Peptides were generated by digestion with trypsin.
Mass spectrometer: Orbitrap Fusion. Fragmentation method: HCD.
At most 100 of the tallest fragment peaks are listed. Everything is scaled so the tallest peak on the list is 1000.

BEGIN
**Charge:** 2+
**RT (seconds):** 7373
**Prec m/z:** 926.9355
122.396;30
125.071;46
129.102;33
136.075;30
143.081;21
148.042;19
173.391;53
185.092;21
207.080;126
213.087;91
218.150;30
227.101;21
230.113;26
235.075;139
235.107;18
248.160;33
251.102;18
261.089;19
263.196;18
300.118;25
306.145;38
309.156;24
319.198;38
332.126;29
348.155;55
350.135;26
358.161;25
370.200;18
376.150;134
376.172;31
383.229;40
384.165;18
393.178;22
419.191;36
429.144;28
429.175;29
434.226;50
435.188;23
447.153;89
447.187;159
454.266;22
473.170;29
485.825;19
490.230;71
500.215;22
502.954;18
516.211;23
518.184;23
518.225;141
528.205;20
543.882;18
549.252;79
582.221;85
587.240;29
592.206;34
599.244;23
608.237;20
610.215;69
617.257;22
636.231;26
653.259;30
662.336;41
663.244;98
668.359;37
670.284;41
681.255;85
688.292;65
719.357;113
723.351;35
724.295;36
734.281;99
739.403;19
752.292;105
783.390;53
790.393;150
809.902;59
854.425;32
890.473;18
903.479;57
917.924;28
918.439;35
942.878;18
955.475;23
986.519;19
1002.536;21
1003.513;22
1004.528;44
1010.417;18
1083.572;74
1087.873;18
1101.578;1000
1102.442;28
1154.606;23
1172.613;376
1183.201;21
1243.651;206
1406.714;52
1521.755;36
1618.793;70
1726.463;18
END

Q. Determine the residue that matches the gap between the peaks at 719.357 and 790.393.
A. The distance between the peaks is 71.036, which fits the residue mass of alanine (A), 71.037.

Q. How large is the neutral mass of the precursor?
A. The expression (m/z − 1.00728) × 2 evaluates to 1851.856 Da.

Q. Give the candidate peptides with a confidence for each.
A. M(+15.99)SPDYAAPTLAGLDDATK
Match confidence: high, 99%

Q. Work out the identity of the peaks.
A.
- 129.102: y1-H2O
- 136.075: imm. Y
- 143.081: int AA
- 185.092: int SP
- 207.080: a2
- 213.087: int PD
- 235.075: b2
- 235.107: int YA
- 248.160: y2
- 300.118: int SPD
- 306.145: int YAA
- 319.198: y3
- 332.126: b3
- 350.135: int DYA
- 376.150: int PDY
- 383.229: int APTL
- 429.144: b4-H2O
- 434.226: y4
- 447.153: b4
- 447.187: int PDYA
- 518.225: int PDYAA
- 549.252: y5
- 582.221: a5
- 592.206: b5-H2O
- 610.215: b5
- 617.257: b6-CH4SO
- 653.259: a6
- 662.336: y6
- 663.244: b6-H2O
- 681.255: b6
- 688.292: b7-CH4SO
- 719.357: y7
- 724.295: a7
- 734.281: b7-H2O
- 752.292: b7
- 790.393: y8
- 809.902: y16++
- 903.479: y9
- 917.924: p-H2O++
- 986.519: y10-H2O
- 1004.528: y10
- 1083.572: y11-H2O
- 1101.578: y11
- 1154.606: y12-H2O
- 1172.613: y12
- 1243.651: y13
- 1406.714: y14
- 1521.755: y15
- 1618.793: y16

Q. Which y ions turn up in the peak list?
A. y2, y3, y4, y5, y6, y7, y8, y9, y10, y11, y12, y13, y14, y15 and y16.

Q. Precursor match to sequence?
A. A theoretical m/z of 926.9353 puts the error at +0.2 ppm.

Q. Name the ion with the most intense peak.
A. m/z 1101.578 = y11; the last 11 residues (PTLAGLDDATK), charge 1+.

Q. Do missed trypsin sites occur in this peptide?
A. It has none.